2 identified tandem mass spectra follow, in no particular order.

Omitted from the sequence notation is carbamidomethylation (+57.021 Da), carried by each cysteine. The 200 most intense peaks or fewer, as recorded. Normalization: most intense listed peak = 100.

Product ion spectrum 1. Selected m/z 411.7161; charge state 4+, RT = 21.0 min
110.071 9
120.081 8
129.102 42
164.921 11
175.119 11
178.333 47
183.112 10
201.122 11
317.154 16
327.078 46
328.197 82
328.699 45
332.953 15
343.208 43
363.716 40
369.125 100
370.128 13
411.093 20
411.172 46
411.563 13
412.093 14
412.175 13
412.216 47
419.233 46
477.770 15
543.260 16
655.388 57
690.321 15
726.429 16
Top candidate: EKTAMEVEAPSKPAR
P(correct): 0.90
Formula: C69H118N20O24S
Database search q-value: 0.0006
Species: Homo sapiens
Measured neutral mass: 1642.835 Da
Annotation: 175.12 [y1], 328.20 [y6++], 328.70 [y6++ isotope], 343.21 [y3], 363.72 [y7++], 419.23 [y8-H2O++], 477.77 [y9++], 543.26 [b5-H2O], 655.39 [y6], 726.43 [y7]

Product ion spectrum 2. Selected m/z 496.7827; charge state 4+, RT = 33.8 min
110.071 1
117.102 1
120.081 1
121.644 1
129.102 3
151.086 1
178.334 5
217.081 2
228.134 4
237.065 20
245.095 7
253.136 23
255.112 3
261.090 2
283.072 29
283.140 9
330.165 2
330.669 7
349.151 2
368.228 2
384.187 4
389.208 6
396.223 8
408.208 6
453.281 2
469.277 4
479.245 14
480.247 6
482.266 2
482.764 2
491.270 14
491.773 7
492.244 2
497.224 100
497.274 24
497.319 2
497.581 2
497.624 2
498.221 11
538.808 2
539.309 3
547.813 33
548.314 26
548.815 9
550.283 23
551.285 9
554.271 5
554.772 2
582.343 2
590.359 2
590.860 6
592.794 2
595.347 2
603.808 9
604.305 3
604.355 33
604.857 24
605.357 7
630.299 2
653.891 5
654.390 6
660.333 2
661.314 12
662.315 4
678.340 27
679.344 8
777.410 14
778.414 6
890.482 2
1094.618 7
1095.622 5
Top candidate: KKPAGPSVSELIVQAASSSK
P(correct): 0.90
Formula: C86H150N24O29
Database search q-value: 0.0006
Species: Homo sapiens
Measured neutral mass: 1983.102 Da
Annotation: 129.10 [b2++], 217.08 [int(SE)], 228.13 [int(VQ)], 330.17 [int(SEL)], 330.67 [y7-H2O++], 389.21 [y8++], 408.21 [y4], 479.25 [y5], 480.25 [y5 isotope], 482.27 [b10-H2O++], 482.76 [b10-H2O++ isotope], 491.27 [b10++], 491.77 [b10++ isotope], 538.81 [b11-H2O++], 539.31 [b11-H2O++ isotope], 547.81 [b11++], 548.31 [b11++ isotope], 548.82 [b11++ 2nd isotope], 550.28 [y6], 551.29 [y6 isotope], 595.35 [b12-H2O++], 604.36 [b12++], 604.86 [b12++ isotope], 605.36 [b12++ 2nd isotope], 653.89 [b13++], 654.39 [b13++ isotope], 660.33 [y7-H2O], 661.31 [y7-NH3], 662.32 [y7-NH3 isotope], 678.34 [y7], 679.34 [y7 isotope], 777.41 [y8], 778.41 [y8 isotope], 1094.62 [b11], 1095.62 [b11 isotope]

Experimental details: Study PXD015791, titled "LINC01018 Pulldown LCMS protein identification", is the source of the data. Species sampled: Homo sapiens. The sample: strain: humanized TK-NOG mouse; material: liver tissue lysate; treatment: LINC01018 RNA pull-down; extract: biotin-RNA pull-down eluate. The peptides come from proteins digested with trypsin. These are HCD spectra acquired on Orbitrap Fusion Lumos.